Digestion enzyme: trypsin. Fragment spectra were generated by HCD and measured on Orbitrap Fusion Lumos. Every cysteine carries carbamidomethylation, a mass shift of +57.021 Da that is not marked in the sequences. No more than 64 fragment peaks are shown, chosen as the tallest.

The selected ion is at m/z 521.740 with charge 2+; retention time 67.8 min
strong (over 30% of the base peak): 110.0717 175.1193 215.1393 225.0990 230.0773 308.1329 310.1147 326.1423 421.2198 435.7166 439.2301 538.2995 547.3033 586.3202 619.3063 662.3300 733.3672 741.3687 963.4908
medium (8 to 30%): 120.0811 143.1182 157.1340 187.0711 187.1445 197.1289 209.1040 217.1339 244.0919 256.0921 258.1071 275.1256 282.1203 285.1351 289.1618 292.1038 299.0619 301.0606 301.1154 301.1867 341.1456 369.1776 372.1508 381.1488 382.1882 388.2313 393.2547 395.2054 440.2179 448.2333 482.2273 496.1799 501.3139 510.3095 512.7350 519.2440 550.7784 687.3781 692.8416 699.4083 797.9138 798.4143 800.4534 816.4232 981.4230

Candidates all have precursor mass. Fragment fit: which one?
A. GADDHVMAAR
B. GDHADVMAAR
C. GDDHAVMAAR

The answer is B, GDHADVMAAR. Counting the matched b and y ions gives 5 for A, 9 for B and 5 for C.

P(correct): 0.99
Explained peaks:
- 110.07: imm(H)
- 175.12: y_1
- 282.12: a_3
- 292.10: b_3-H2O
- 310.11: b_3
- 381.15: b_4
- 435.72: y_8++
- 448.23: y_4
- 496.18: b_5
- 512.74: precursor-H2O++
- 547.30: y_5
- 662.33: y_6
- 733.37: y_7